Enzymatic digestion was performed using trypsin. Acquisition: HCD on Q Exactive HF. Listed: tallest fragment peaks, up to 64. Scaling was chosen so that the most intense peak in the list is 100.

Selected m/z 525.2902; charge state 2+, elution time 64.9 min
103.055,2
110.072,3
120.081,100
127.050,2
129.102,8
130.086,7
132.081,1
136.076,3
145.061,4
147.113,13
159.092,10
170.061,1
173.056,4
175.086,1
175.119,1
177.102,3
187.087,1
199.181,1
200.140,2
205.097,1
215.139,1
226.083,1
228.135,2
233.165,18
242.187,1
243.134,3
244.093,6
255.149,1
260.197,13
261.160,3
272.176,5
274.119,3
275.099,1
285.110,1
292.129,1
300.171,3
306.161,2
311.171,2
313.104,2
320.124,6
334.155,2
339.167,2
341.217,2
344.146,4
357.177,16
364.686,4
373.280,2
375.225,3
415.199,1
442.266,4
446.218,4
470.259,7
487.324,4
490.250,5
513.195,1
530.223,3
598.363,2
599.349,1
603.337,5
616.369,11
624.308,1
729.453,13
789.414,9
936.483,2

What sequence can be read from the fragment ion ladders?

The neutral mass calculated from the precursor m/z 525.2902 and charge 2+ is 1048.566 Da.

y series, C-terminal residue first, counted from water plus a proton (19.018):
y1 147.113: +128.095 = K
y2 260.197: +113.084 = L/I
y3 375.225: +115.028 = D
y4 490.250: +115.025 = D
y5 603.337: +113.087 = L/I
y6 789.414: +186.077 = W
y7 936.483: +147.069 = F
Taking the last y ion from MH+ leaves 113.09 = L/I

The matched peptide reads LFWIDDLK and has a calculated mass of 1048.559 Da. Caveat: nothing in these steps tells L from I.

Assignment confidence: very high
Fragment assignments: [(120.081, "Imm-F"), (129.102, "y_1-H2O"), (130.086, "y_1-NH3"), (147.113, "y_1"), (159.092, "Imm-W"), (233.165, "a_2"), (242.187, "y_2-H2O"), (260.197, "y_2"), (261.160, "b_2"), (272.176, "int. WI-CO"), (300.171, "int. WI"), (306.161, "int. FW-CO"), (334.155, "int. FW"), (344.146, "int. IDD"), (375.225, "y_3"), (415.199, "int. WID"), (490.250, "y_4"), (530.223, "int. WIDD"), (603.337, "y_5"), (789.414, "y_6"), (936.483, "y_7")]
Another precursor seems to contribute: DGFLENLIK, 2+, precursor 524.79. Ions: b_2 173.056, b_3 320.124, y_3 373.280, y_4 487.324, y_5 616.369, y_6 729.453